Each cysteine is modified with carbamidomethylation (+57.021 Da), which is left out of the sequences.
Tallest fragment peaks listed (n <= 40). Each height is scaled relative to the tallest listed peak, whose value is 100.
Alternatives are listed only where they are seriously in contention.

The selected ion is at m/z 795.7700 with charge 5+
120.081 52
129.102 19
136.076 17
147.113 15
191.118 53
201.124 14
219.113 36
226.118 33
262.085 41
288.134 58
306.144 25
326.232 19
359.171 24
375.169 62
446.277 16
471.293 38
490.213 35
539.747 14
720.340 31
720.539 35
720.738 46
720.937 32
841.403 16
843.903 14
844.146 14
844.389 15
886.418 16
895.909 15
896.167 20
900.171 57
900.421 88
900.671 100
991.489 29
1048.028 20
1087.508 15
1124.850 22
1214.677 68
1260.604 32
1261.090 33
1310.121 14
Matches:
1) AFSAPQNSESQAHVSGGGDDSSRPTVWYHETLEWLK via the M+1 peak | 0.60
Neutral mass: 3973.814 Da (M+1 peak)
Explained peaks: 288.134 [b3-H2O] | 191.118 [a2] | 120.081 [imm F] | 219.113 [b2] | 1260.604 [y22++] | 306.144 [b3] | 359.171 [b4-H2O] | 1124.850 [y30+++] | 129.102 [y1-H2O] | 136.076 [imm Y] | 446.277 [y3] | 147.113 [y1] | 1310.121 [y23++]

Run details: The sample comes from Homo sapiens. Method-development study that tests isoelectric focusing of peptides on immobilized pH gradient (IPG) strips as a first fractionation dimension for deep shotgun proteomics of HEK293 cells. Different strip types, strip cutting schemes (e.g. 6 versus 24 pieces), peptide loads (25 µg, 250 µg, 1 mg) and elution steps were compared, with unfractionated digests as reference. Sample details: run type: fraction series; strain: HEK293; material: cells; dose: 250 µg peptide; fraction: 03. Enzymatic digestion was performed using trypsin. Fragmentation type: HCD.